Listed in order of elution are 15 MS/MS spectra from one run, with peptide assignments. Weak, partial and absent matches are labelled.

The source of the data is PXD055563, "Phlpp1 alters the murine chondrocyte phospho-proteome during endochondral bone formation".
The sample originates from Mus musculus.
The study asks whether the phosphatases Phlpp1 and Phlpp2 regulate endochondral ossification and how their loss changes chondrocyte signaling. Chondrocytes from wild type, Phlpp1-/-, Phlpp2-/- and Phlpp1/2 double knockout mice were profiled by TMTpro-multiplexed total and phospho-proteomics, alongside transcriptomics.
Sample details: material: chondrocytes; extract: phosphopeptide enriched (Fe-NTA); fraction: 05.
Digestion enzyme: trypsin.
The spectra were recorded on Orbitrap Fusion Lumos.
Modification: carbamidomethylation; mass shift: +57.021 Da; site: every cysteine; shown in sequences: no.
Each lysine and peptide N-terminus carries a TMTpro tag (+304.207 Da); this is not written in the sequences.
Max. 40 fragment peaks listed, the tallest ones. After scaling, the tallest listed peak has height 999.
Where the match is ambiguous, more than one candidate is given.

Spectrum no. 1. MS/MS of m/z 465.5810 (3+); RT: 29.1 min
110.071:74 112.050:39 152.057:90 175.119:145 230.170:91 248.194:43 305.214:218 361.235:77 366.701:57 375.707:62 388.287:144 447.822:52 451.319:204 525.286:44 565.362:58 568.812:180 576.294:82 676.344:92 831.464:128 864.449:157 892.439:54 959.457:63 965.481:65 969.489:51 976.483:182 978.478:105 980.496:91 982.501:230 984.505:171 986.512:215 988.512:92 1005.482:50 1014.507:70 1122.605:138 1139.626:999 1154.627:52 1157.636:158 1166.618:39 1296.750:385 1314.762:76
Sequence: DS(ph)SRGGK - 0.45; DSS(ph)RGGK - 0.45
The doubt is over which residue is modified.
Protein match: RNA-binding protein 7 (Rbm7, Q9CQT2); Observed mass: 1393.721 Da
Peak assignments (best match):
- 305.214: intact tag
- 361.235: y4++
- 366.701: b4-H3PO4++
- 451.319: y1
- 565.362: y3
- 576.294: b3-H3PO4

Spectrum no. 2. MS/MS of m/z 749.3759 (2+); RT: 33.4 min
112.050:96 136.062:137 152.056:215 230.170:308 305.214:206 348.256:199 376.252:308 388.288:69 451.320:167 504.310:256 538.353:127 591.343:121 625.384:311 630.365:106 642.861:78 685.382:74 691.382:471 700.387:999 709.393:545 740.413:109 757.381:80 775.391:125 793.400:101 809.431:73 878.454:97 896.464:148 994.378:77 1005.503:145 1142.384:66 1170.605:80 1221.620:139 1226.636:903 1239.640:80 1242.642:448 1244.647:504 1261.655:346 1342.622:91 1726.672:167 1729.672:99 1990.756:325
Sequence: AQSS(ph)DSSK - 0.98
Modifications: phosphorylation on S4; Formula: C46[13C]14H103N12[15N]4O25P; Protein match: Vacuolar protein sorting-associated protein 51 homolog (Vps51, Q3UVL4); Observed mass: 1496.737 Da; Residues the ladder does not order: none
Peak assignments:
- 305.214: intact tag
- 348.256: a1
- 376.252: b1
- 451.320: y1
- 504.310: b2
- 538.353: y2
- 591.343: b3
- 625.384: y3
- 700.387: p-H3PO4++
- 740.413: y4
- 775.391: b5-H3PO4
- 809.431: y5-H3PO4
- 896.464: y6-H3PO4

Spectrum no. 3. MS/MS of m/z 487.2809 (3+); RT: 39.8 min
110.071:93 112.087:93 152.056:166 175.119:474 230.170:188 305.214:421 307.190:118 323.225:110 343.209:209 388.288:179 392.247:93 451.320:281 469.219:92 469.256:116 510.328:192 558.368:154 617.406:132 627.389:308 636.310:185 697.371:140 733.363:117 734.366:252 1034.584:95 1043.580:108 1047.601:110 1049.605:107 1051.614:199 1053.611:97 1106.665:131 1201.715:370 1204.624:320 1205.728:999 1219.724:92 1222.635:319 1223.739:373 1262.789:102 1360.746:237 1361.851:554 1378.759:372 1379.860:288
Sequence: NVKS(ph)PAR - 0.90
Modifications: phosphorylation on S4; Formula: C48[13C]14H109N14[15N]4O19P; Observed mass: 1458.821 Da; Residues the ladder does not order: N1-S4, P5-A6
Peak assignments:
- 112.087: Imm-R-NH3
- 175.119: y1
- 305.214: intact tag
- 343.209: y3
- 510.328: b4-H3PO4++

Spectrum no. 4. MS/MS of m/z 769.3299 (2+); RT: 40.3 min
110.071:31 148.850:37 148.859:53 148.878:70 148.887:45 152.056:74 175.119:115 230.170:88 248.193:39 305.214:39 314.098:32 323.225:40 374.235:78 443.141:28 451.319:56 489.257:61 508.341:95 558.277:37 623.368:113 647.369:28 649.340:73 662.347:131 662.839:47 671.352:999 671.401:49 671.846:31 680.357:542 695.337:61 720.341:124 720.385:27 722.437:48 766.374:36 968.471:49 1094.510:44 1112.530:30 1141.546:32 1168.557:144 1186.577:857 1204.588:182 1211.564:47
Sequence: S(ph)TTAHS(ph)WQR - 0.90
Modifications: phosphorylation on S1 and phosphorylation on S6; Formula: C53[13C]7H95N17[15N]2O24P2; Protein match: G patch domain-containing protein 8 (Gpatch8, A2A6A1); Observed mass: 1536.645 Da; Residues the ladder does not order: S1-S6, W7-Q8
Peak assignments:
- 110.071: Imm-H
- 175.119: y1
- 305.214: intact tag
- 489.257: y3
- 558.277: y4-H3PO4
- 647.369: b4-H3PO4
- 695.337: y5-H3PO4
- 720.341: p-H3PO4++
- 766.374: y6-H3PO4
- 968.471: y8-H3PO4

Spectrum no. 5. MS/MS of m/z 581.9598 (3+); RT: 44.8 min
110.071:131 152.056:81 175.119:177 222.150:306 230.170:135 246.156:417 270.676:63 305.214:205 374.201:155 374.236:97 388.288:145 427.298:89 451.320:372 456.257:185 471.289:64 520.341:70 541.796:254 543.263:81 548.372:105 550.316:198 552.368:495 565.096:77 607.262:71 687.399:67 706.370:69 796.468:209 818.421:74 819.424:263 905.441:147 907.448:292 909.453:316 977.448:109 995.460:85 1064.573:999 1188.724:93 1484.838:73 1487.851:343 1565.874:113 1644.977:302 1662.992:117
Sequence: TSGSS(ph)SSDVTK - 0.30; TSGS(ph)SSSDVTK - 0.30; TSGSSSS(ph)DVTK - 0.20; TSGSSS(ph)SDVTK - 0.15
The doubt is over which residue is modified.
Protein match: Cytospin-B (Specc1, Q5SXY1); Observed mass: 1742.858 Da
Peak assignments (best match):
- 305.214: intact tag
- 451.320: y1
- 550.316: b3
- 552.368: y2
- 706.370: b5-H3PO4
- 995.460: b8-H3PO4

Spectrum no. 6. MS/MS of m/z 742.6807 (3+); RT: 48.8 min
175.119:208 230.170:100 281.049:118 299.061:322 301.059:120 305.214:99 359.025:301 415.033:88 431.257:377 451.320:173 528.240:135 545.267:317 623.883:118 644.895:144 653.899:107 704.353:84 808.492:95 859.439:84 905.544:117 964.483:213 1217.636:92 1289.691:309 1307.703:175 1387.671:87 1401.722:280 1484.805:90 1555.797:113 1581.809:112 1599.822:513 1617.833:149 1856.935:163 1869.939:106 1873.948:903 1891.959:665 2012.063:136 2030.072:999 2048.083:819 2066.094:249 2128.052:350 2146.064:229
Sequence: GS(ph)PTPSPRPGS(ph)PVPGSER - 0.85
Modifications: phosphorylation on S2 and phosphorylation on S11; Formula: C82[13C]7H147N25[15N]2O35P2; Protein match: GAS2-like protein 1 (Gas2l1, Q8JZP9); Observed mass: 2225.020 Da; Residues the ladder does not order: G1-V13, P14-E17
Peak assignments:
- 175.119: y1
- 305.214: intact tag
- 431.257: b2-H3PO4
- 528.240: y5-NH3
- 545.267: y5
- 964.483: y10-H3PO4
- 1217.636: y12-H3PO4
- 1387.671: b11-H3PO4
- 1401.722: y14-H3PO4
- 1599.822: y16-H3PO4

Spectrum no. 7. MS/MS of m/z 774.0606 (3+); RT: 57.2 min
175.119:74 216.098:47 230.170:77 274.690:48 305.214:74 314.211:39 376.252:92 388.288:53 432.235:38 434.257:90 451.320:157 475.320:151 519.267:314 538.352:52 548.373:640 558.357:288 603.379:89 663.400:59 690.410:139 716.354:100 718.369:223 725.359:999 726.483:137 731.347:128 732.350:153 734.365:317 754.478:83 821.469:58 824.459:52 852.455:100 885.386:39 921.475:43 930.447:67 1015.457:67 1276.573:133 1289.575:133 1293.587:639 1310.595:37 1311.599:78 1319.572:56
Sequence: AVT(ph)PVSQGSNSSSADPK - 0.99
Modifications: phosphorylation on T3; Formula: C82[13C]14H161N22[15N]4O37P; Protein match: B-cell CLL/lymphoma 9 protein (Bcl9, Q9D219); Observed mass: 2319.160 Da; Residues the ladder does not order: T3-V5, S6-S12, S13-A14
Peak assignments:
- 274.690: y2++
- 305.214: intact tag
- 376.252: b1
- 451.320: y1
- 475.320: b2
- 548.373: y2
- 558.357: b3-H3PO4
- 663.400: y3
- 754.478: b5-H3PO4
- 821.469: y5
- 824.459: a5
- 852.455: b5
- 921.475: b6-H2O

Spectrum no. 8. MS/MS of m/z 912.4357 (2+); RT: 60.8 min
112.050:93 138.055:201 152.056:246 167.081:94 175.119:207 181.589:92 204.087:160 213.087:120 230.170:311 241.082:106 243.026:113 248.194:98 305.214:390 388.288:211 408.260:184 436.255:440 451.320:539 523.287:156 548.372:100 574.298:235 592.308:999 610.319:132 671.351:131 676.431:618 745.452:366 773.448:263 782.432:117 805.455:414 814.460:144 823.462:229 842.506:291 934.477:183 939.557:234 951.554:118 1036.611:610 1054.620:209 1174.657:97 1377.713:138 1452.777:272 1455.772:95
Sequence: MSS(ph)PPPS(ph)PQK - 0.99
Modifications: phosphorylation on S3 and phosphorylation on S7; Formula: C61[13C]14H126N14[15N]4O27P2S; Protein match: Fibronectin type-III domain-containing protein 3A (Fndc3a, Q8BX90); Observed mass: 1822.857 Da; Residues the ladder does not order: S3-S7, P8-Q9
Peak assignments:
- 305.214: intact tag
- 408.260: a1
- 436.255: b1
- 451.320: y1
- 523.287: b2
- 592.308: b3-H3PO4
- 676.431: y3
- 745.452: y4-H3PO4
- 842.506: y5-H3PO4
- 939.557: y6-H3PO4
- 1036.611: y7-H3PO4

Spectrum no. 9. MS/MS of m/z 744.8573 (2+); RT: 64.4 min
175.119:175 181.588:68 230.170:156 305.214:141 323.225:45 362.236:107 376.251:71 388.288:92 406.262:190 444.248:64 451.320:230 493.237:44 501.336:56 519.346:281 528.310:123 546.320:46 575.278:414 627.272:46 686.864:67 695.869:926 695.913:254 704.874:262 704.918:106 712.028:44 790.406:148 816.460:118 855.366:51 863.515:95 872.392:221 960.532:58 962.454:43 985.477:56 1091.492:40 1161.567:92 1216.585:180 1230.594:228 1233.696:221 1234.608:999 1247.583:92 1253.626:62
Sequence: TLPMS(ph)PSSER - 0.90
Modifications: phosphorylation on S5; Formula: C53[13C]7H103N14[15N]2O23PS; Protein match: Zinc finger and BTB domain-containing protein 5 (Zbtb5, Q7TQG0); Observed mass: 1487.700 Da; Residues the ladder does not order: P3-S5, P6-E9
Peak assignments:
- 175.119: y1
- 305.214: intact tag
- 406.262: b1
- 493.237: y9-H3PO4++
- 501.336: b2-H2O
- 519.346: b2
- 575.278: y5
- 695.869: p-H3PO4++
- 816.460: b5-H3PO4
- 872.392: y8-H3PO4
- 985.477: y9-H3PO4

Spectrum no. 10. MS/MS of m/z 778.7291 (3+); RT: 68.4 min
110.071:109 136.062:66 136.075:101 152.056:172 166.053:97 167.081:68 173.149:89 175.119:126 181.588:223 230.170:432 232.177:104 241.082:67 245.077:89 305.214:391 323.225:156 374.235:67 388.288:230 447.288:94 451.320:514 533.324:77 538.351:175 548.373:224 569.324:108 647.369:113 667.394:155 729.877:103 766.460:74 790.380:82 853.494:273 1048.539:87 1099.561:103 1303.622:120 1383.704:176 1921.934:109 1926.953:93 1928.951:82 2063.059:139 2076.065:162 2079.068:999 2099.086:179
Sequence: S(ph)KSEDMDSVESK - 0.75; SKS(ph)EDMDSVESK - 0.25
The doubt is over which residue is modified.
Protein match: Activating transcription factor 7-interacting protein 1 (Atf7ip, Q7TT18); Observed mass: 2333.165 Da
Peak assignments (best match):
- 305.214: intact tag
- 447.288: b3-H3PO4++
- 451.320: y1
- 538.351: y2
- 569.324: b5-H3PO4++
- 667.394: y3
- 766.460: y4
- 853.494: y5
- 1099.561: y7
- 1383.704: b7-H3PO4

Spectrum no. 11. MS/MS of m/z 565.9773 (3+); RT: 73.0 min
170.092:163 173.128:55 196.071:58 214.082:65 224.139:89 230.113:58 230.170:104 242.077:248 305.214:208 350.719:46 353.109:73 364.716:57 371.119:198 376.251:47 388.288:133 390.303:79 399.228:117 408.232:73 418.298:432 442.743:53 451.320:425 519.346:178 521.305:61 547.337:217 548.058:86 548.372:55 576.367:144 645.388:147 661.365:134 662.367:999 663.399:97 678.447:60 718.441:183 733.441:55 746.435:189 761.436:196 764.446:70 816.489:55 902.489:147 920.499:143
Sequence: LTGSTSS(ph)LNK - 0.65; LTGSTS(ph)SLNK - 0.35
The doubt is over which residue is modified.
Protein match: Exocyst complex component 1 (Exoc1, Q8R3S6); Observed mass: 1694.910 Da
Peak assignments (best match):
- 305.214: intact tag
- 390.303: a1
- 418.298: b1
- 451.320: y1
- 519.346: b2
- 548.372: a3
- 576.367: b3
- 645.388: b4-H2O
- 663.399: b4
- 678.447: y3
- 746.435: b5-H2O
- 764.446: b5
- 920.499: b7-H3PO4

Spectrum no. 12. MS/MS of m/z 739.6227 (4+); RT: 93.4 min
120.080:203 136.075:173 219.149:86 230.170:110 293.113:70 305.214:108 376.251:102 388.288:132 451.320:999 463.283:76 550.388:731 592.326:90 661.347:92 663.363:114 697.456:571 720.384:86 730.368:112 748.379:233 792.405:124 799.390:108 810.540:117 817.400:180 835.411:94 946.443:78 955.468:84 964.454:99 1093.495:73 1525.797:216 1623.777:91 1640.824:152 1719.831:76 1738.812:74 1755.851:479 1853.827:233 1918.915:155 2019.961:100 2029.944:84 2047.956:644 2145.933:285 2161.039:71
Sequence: ASES(ph)SSEEKDDYEIFVK - 0.60; ASESS(ph)SEEKDDYEIFVK - 0.25; ASESSS(ph)EEKDDYEIFVK - 0.10
The doubt is over which residue is modified.
Protein match: Protein SON (Son, Q9QX47); Observed mass: 2954.462 Da
Peak assignments (best match):
- 120.080: Imm-F
- 136.075: Imm-Y
- 293.113: YE internal
- 305.214: intact tag
- 376.251: b1
- 451.320: y1
- 463.283: b2
- 550.388: y2
- 592.326: b3
- 661.347: b4-H3PO4
- 663.363: KDD internal
- 697.456: y3
- 748.379: b5-H3PO4
- 792.405: EKDD internal
- 810.540: y4
- 835.411: b6-H3PO4
- 964.454: b7-H3PO4
- 1093.495: b8-H3PO4
- 1525.797: b9-H3PO4
- 1623.777: b9
- 1640.824: b10-H3PO4
- 1738.812: b10
- 1755.851: b11-H3PO4
- 1853.827: b11
- 1918.915: b12-H3PO4
- 2047.956: b13-H3PO4
- 2145.933: b13
- 2161.039: b14-H3PO4

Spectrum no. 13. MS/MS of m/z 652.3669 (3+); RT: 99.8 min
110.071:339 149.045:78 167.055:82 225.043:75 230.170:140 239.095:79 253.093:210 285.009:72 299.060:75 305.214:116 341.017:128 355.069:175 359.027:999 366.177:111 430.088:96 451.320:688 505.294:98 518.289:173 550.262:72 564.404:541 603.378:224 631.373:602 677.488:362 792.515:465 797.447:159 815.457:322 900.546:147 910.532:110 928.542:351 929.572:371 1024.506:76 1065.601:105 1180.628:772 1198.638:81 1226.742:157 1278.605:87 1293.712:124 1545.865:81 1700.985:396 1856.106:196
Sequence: SGS(ph)LPSLHDIIK - 0.55; S(ph)GSLPSLHDIIK - 0.40
The doubt is over which residue is modified.
Protein match: SUN domain-containing ossification factor (Suco, Q8C341); Observed mass: 1954.079 Da
Peak assignments (best match):
- 110.071: Imm-H
- 253.093: HD internal
- 305.214: intact tag
- 366.177: LHD internal
- 451.320: y1
- 518.289: b3-H3PO4
- 550.262: PSLHD internal
- 564.404: y2
- 631.373: b4-H3PO4
- 677.488: y3
- 792.515: y4
- 815.457: b6-H3PO4
- 928.542: b7-H3PO4
- 929.572: y5
- 1065.601: b8-H3PO4
- 1180.628: b9-H3PO4
- 1226.742: y8
- 1278.605: b9
- 1293.712: b10-H3PO4

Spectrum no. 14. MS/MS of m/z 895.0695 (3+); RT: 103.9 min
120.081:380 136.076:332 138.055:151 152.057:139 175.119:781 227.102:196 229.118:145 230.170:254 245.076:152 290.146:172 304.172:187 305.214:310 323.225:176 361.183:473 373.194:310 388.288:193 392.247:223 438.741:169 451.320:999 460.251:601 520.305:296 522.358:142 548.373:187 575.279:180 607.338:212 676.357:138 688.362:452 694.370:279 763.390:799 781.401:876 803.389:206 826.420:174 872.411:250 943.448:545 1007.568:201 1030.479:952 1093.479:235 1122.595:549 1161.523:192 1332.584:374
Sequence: SQSSSLLDMGNMSAS(ph)DLDVADR - 0.99
Modifications: phosphorylation on S15; Formula: C98[13C]7H177N28[15N]2O45PS2; Protein match: Exocyst complex component 1 (Exoc1, Q8R3S6); Observed mass: 2682.187 Da; Residues the ladder does not order: M9-S15
Peak assignments:
- 175.119: y1
- 229.118: LD internal
- 290.146: y2
- 305.214: intact tag
- 361.183: y3
- 392.247: b1
- 460.251: y4
- 520.305: b2
- 575.279: y5
- 607.338: b3
- 676.357: b4-H2O
- 688.362: y6
- 694.370: b4
- 763.390: b5-H2O
- 781.401: b5
- 803.389: y7
- 872.411: y8-H3PO4
- 943.448: y9-H3PO4
- 1007.568: b7
- 1030.479: y10-H3PO4
- 1122.595: b8
- 1161.523: y11-H3PO4
- 1332.584: y13-H3PO4

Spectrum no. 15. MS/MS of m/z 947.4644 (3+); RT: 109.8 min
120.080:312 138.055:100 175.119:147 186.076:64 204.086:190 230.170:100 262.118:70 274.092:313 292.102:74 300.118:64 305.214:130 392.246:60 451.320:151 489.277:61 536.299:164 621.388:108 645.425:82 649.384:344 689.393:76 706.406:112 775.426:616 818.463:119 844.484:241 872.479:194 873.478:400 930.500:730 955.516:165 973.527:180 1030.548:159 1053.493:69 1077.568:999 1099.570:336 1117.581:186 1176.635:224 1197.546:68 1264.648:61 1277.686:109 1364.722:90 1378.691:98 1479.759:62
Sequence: SSGLGS(ph)PTGSFNSTVFGPSSLNSLR - 0.98
Modifications: phosphorylation on S6; Formula: C113[13C]7H192N31[15N]2O44P; Protein match: Forkhead box protein O3 (Foxo3, Q9WVH4); Observed mass: 2839.371 Da; Residues the ladder does not order: S2-G3, S6-N12, P18-S19, S20-L21, N22-L24
Peak assignments:
- 120.080: Imm-F
- 175.119: y1
- 262.118: FN internal
- 305.214: intact tag
- 392.246: b1
- 489.277: y4
- 536.299: b3
- 621.388: a4
- 649.384: b4
- 689.393: y6
- 706.406: b5
- 775.426: b6-H3PO4
- 872.479: b7-H3PO4
- 873.478: y8
- 930.500: y9
- 973.527: b8-H3PO4
- 1030.548: b9-H3PO4
- 1053.493: b8-H2O
- 1077.568: y10
- 1117.581: b10-H3PO4
- 1176.635: y11
- 1197.546: b10-H2O
- 1264.648: b11-H3PO4
- 1277.686: y12
- 1364.722: y13
- 1378.691: b12-H3PO4